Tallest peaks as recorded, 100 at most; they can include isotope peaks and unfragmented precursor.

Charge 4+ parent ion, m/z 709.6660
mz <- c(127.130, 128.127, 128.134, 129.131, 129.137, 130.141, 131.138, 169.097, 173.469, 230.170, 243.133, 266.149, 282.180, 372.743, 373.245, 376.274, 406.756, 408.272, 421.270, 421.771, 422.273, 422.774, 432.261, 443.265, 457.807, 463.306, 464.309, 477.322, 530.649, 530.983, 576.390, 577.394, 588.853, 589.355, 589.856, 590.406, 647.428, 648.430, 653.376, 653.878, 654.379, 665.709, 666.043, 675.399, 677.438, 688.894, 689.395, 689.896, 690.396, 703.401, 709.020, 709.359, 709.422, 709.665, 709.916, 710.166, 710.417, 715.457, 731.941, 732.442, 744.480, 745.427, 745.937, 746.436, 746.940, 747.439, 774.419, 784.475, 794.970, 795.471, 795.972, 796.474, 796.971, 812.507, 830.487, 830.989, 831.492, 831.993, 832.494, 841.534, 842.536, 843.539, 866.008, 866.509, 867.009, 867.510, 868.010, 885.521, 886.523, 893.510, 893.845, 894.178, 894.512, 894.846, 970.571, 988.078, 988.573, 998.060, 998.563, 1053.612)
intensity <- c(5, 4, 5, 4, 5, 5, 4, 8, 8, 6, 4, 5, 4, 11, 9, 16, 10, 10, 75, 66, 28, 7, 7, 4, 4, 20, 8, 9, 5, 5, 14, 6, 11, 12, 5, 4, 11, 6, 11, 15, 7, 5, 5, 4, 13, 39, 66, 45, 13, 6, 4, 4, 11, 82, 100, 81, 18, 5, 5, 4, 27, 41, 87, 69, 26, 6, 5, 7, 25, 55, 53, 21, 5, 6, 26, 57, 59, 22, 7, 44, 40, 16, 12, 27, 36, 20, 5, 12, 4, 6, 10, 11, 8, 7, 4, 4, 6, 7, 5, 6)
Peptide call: [+229.1629]-LK[+229.1629]DVFDEAIVAALEPPALSK[+229.1629] and a sodium ion in place of a proton (+21.982 Da), position not fixed by the fragments
Confidence in the match: 0.90
Source protein: Cell division control protein 42-like protein (CTHT_0069960, G0SHG7); Protein positions: 302-321; Species: Chaetomium thermophilum; Neutral mass: 2834.635 Da
Annotation:
127.130 → reporter ion
128.127 → reporter ion
128.134 → reporter ion
129.131 → reporter ion
129.137 → reporter ion
130.141 → reporter ion
131.138 → reporter ion
169.097 → internal-PA
230.170 → tag ion
266.149 → internal-PPA
282.180 → internal-PAL
372.743 → y5^2
373.245 → y5^2 13C
376.274 → y1
408.272 → b3^2
421.270 → y6^2
421.771 → y6^2 13C
422.273 → y6^2 13C2
422.774 → y6^2 13C3
457.807 → b4^2
463.306 → y2
464.309 → y2 13C
576.390 → y3
577.394 → y3 13C
588.853 → b6^2
589.355 → b6^2 13C
589.856 → b6^2 13C2
647.428 → y4
648.430 → y4 13C
653.376 → b7^2
653.878 → b7^2 13C
654.379 → b7^2 13C2
688.894 → b8^2
709.665 → precursor^4
709.916 → precursor^4 13C
710.166 → precursor^4 13C2
710.417 → precursor^4 13C3
744.480 → y5
794.970 → b10^2
830.487 → b11^2
841.534 → y6
842.536 → y6 13C
843.539 → y6 13C2
866.008 → b12^2
998.060 → b14^2
998.563 → b14^2 13C

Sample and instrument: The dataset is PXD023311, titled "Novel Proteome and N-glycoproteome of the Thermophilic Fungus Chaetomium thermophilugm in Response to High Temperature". Source organism: Thermochaetoides thermophila. The sample: strain: CGMCC 3.17990; material: mycelium; medium: CCM medium; time: 3 days growth; temperature: 30, 50 and 55 °C mixed in one TMT set; fraction: 11. Digestion: trypsin. Measured on Q Exactive Plus (HCD).